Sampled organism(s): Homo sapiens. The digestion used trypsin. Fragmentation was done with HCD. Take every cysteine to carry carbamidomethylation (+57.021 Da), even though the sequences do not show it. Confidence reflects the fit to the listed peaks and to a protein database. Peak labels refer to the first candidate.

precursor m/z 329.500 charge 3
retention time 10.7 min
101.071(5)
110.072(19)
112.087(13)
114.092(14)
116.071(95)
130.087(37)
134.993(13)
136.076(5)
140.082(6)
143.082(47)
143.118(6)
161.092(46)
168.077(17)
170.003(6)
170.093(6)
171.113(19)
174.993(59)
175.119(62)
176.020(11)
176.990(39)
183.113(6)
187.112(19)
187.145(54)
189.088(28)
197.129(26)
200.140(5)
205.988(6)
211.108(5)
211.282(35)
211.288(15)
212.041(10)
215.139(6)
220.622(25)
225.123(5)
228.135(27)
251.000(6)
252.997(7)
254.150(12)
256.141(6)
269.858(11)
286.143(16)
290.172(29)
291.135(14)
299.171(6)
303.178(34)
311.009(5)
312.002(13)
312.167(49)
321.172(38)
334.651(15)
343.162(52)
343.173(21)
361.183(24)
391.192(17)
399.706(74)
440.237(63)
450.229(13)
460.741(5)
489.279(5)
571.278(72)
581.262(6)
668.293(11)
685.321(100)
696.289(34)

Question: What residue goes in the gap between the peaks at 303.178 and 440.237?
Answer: The spacing of 137.059 matches histidine (H), whose residue mass is 137.059.

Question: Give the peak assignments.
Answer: y1 +R at 175.119 | y2 +Q at 303.178 | y3 +H at 440.237 | y3²⁺ at 220.622 | y4 +M at 571.278 | y4²⁺ at 286.143 | y5 +N at 685.321 | y5²⁺ at 343.162 | y6²⁺ +L at 399.706 | y7²⁺ +T at 450.229 | b2 +ST at 189.088 | y5-NH3 at 668.293 | y5-NH3²⁺ at 334.651 | y6-NH3²⁺ at 391.192 | a2 at 161.092 | internal-TL-CO at 187.145 | internal-TL-H2O at 197.129 | internal-LN-CO at 200.140 | internal-TL at 215.139 | internal-LN at 228.135 | immonium Q at 101.071 | immonium H at 110.072 | immonium R-NH3 at 112.087

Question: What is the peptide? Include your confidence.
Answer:
  STLNMHQR	99%

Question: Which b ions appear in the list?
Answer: b2.

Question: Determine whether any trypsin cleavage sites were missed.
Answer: It has none.

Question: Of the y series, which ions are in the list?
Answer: y1, y2, y3, y4, y5, y6 and y7.

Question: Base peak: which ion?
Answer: At m/z 685.321 the ion is y5, which denotes the last 5 residues (NMHQR), charge 1+.